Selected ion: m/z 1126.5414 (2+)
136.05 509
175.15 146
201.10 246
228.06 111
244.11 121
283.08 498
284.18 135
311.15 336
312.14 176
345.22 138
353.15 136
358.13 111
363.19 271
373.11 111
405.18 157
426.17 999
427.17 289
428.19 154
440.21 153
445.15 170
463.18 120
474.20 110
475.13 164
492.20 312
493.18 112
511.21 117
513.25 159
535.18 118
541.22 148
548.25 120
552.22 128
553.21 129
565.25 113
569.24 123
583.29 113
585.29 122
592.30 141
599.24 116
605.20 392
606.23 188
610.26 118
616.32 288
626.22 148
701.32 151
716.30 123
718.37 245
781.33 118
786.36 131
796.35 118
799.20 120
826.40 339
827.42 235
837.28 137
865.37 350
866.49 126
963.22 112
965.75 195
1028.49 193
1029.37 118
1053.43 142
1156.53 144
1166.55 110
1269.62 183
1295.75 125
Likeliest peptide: YFDISNNEIQYFLLESEK
Est. probability: 0.99
Error: -0.1 ppm
Explained intensity: 49%
Source protein: DegT/DnrJ/EryC1/StrS aminotransferase (Tery_4955, Q10V55)
Organism: Trichodesmium erythraeum
Observed mass: 2251.068 Da
Peaks accounted for:
283.08: a2
311.15: b2
363.19: y3
426.17: b3
427.17: b3 iso1
474.20: y4-H2O
475.13: y4-NH3
492.20: y4
493.18: y4 iso1
511.21: a4
605.20: y5
606.23: y5 iso1
626.22: b5
701.32: y6-NH3
718.37: y6
826.40: a7
837.28: b7-NH3
865.37: y7
866.49: y7 iso1
1028.49: y8
1029.37: y8 iso1
1156.53: y9
1269.62: y10

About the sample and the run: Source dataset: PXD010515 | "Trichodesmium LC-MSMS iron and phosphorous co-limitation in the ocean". Source species: Trichodesmium erythraeum IMS101. The sample: strain: IMS101. The enzyme used for digestion was trypsin. Mass spectrometer used: Orbitrap Fusion. The fragment scans are low resolution (about ±0.5 m/z).